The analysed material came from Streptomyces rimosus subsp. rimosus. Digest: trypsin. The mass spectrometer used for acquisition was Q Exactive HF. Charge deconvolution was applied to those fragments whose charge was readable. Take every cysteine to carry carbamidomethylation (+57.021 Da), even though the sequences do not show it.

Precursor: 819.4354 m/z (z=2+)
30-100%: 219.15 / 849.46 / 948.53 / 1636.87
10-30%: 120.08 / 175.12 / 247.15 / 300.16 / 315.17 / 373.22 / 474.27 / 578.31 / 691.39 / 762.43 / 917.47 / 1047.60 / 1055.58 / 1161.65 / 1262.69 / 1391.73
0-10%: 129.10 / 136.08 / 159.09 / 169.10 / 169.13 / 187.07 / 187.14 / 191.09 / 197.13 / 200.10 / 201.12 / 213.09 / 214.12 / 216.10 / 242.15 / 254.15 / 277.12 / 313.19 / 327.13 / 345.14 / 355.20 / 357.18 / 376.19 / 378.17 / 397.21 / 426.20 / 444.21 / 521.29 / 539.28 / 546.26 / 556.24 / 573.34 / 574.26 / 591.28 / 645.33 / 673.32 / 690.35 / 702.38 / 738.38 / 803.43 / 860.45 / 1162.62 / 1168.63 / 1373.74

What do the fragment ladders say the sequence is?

For precursor m/z 819.4354 and charge 2+: neutral mass 1636.856 Da.

y series, read from the C-terminus, starting from water plus a proton (19.018):
y1 175.12: +156.10 = R
y? 521.29: +346.17 = a gap, not read here
y? 578.31: +57.02 = G
y? 691.39: +113.08 = L/I
y? 762.43: +71.04 = A
y? 849.46: +87.03 = S
y? 948.53: +99.07 = V
y? 1047.60: +99.07 = V
y? 1161.65: +114.05 = N
y? 1262.69: +101.04 = T
y? 1391.73: +129.04 = E
Remaining mass between the last y ion and MH+: 246.13 = a gap that fits F + V (order open)

The b series is read from the N-terminus and starts from a proton (1.007):
b2 247.15: +246.14 = a gap that fits F + V (order open)
b3 376.19: +129.04 = E
b5 591.28: +215.09 = a gap that fits N + T, or Q + S (order open)
b6 690.35: +99.07 = V

What the steps support is [246.14]ETNVVSALG[346.17]R; they leave the rest open. Any L could be I.

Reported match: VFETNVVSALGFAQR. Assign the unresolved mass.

VF accounts for the 246.14 gap (calc. 246.137).
FAQ accounts for the 346.17 gap (calc. 346.164).
Whole peptide: calculated 1636.857 Da, measured 1636.856.

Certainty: 0.99
Ions assigned: 175.12 y1+, 521.29 y4+, 578.31 y5+, 691.39 y6+, 762.43 y7+, 849.46 y8+, 948.53 y9+, 1047.60 y10+, 1161.65 y11+, 1262.69 y12+, 1391.73 y13+, 247.15 b2+, 376.19 b3+, 591.28 b5+, 690.35 b6+, 574.26 b5-NH3+, 673.32 b6-NH3+, 219.15 a2+, 200.10 int. AQ, 214.12 int. NV, 216.10 int. TN, 242.15 int. ALG, 277.12 int. FE, 313.19 int. NVV, 315.17 int. TNV, 327.13 int. ETN-H2O, 345.14 int. ETN, 378.17 int. FET, 444.21 int. ETNV, 120.08 immonium F